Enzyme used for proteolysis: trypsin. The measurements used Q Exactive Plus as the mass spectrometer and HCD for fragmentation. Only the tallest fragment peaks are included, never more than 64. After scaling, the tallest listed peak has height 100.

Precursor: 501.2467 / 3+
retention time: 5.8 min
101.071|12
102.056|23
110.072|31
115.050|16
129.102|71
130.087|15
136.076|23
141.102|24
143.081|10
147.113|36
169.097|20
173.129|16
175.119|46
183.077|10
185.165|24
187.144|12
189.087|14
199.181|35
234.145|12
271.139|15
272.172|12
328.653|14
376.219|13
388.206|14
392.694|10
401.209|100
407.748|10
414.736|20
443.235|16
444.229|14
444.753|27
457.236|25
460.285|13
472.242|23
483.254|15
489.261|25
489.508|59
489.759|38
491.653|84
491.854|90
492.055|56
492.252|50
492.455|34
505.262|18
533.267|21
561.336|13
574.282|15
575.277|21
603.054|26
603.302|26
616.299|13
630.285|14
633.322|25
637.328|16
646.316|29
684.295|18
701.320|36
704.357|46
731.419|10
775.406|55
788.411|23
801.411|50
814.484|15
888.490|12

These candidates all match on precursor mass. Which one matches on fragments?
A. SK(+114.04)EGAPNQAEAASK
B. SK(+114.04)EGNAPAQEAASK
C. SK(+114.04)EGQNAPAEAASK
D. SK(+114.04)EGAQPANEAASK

Candidate B.

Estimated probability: 99%
Annotated peaks: 147.11 y1+, 234.15 y2+, 376.22 y4+, 505.26 y5+, 633.32 y6+, 704.36 y7+, 801.41 y8+, 401.21 y8++, 630.29 b5+, 701.32 b6+, 129.10 y1-H2O+, 130.09 y1-NH3+, 616.30 y6-NH3+, 392.69 y8-NH3++, 684.30 b6-NH3+, 101.07 Imm-Q, 102.06 Imm-E